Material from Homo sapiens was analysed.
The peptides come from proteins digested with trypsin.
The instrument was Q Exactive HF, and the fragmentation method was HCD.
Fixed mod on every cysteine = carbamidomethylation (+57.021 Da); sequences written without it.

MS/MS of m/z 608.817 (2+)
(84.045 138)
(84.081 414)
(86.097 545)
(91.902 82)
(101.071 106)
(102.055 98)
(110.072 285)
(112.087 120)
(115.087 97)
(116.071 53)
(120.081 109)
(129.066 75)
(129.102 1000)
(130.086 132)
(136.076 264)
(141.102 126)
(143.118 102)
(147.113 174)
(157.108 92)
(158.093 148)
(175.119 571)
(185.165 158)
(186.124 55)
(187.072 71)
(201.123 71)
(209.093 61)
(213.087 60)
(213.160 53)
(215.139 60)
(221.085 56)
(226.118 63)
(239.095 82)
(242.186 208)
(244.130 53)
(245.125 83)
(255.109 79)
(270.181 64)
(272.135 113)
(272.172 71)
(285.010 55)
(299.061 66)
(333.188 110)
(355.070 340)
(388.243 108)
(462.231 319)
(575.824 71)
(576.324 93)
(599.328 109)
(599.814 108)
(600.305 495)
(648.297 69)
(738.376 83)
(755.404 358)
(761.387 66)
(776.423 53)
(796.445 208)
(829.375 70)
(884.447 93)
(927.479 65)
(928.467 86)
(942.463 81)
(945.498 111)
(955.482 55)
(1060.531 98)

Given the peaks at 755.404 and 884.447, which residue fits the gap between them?
Between the peaks lies a gap of 129.043, matching glutamate (E), for which the residue mass is 129.043.

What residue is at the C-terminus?
Arginine [R].

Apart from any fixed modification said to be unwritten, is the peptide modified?
No reportable modification.

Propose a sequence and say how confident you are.
RDLALADEASR, 99%

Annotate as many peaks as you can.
{"y1 +R": 175.119, "y3 +AS": 333.188, "y4 +E": 462.231, "y6 +AD": 648.297, "y9 +LAL": 945.498, "y10 +D": 1060.531, "b2 +RD": 272.135, "b7": 755.404, "b8 +E": 884.447, "b9 +A": 955.482, "y1-18": 157.108, "y1-17": 158.093, "y2-17": 245.125, "y9-17": 928.467, "b2-17": 255.109, "b7-17": 738.376, "p-18^2+": 599.814, "p-17^2+": 600.305, "immonium E-18": 84.045, "immonium L/I": 86.097, "immonium E": 102.055, "immonium R-17": 112.087}